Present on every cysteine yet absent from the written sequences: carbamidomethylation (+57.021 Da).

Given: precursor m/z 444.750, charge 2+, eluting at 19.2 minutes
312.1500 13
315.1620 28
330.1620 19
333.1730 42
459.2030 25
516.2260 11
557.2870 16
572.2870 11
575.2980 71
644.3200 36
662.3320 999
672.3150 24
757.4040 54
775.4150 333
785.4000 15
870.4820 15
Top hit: LLSELEGK (very strong)
Molecular formula: C39H69N9O14; Matched intensity: 92%; Bond coverage: 4 of 7; From protein: 60S acidic ribosomal protein P2 (PDIGIT_LOCUS2329, A0A9W4U5P8); Taxon: Periconia digitata; Residues whose order the peaks leave open: E4-L5, E6-K8
Peak annotations: y3 333.1730, y5 575.2980, y6 662.3320, y7 775.4150, y3-H2O 315.1620, y5-H2O 557.2870, y6-H2O 644.3200, y7-H2O 757.4040

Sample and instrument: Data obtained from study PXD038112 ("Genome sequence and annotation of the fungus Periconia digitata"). Taxon: Periconia digitata. Conditions of this sample: strain: Y3 (CNCM I-4278); material: mycelium. Digest: trypsin. The data come from timsTOF Pro.